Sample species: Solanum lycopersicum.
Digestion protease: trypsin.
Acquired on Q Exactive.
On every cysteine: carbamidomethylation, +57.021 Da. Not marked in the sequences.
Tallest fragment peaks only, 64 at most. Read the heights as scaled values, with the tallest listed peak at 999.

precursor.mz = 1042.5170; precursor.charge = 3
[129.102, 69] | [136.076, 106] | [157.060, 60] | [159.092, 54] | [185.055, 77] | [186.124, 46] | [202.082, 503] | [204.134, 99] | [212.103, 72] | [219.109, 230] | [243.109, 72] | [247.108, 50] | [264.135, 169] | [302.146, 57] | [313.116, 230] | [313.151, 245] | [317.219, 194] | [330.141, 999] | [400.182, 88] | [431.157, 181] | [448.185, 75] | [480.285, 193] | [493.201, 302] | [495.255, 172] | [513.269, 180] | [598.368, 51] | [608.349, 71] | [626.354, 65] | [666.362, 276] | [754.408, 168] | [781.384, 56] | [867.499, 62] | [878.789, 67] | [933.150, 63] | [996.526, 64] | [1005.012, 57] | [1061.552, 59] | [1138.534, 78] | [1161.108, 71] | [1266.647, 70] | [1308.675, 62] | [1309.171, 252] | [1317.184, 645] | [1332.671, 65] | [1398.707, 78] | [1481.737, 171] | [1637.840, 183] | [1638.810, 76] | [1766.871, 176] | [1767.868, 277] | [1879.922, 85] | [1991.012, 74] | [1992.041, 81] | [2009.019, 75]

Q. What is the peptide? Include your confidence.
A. SNQYPNTSLIQIEGVNTKEEVDWYLGK
Assignment confidence: 99%

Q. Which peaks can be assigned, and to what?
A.
129.10: y1-H2O
136.08: Imm-Y
159.09: Imm-W
185.06: b2-NH3
186.12: y2-H2O
202.08: b2
204.13: y2
212.10: int PN
243.11: int NQ
302.15: a3
313.12: b3-NH3
313.15: int PNT
317.22: y3
330.14: b3
400.18: int PNTS
480.29: y4
493.20: b4
513.27: int PNTSL
626.35: int PNTSLI
666.36: y5
781.38: y6
1138.53: y9
1161.11: y20^2
1266.65: y10
1308.68: y23-NH3^2
1317.18: y23^2
1398.71: y24^2
1481.74: y12
1637.84: y14
1766.87: y15
1767.87: y15 M+1
1879.92: y16
1991.01: y17-NH3

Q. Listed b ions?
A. b2, b3 and b4.

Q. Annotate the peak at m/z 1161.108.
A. For m/z 1161.108, the assignment is y20^2: the last 20 residues (SLIQIEGVNTKEEVDWYLGK), charge 2+.

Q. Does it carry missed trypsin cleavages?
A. Yes; the enzyme missed 1, after K18.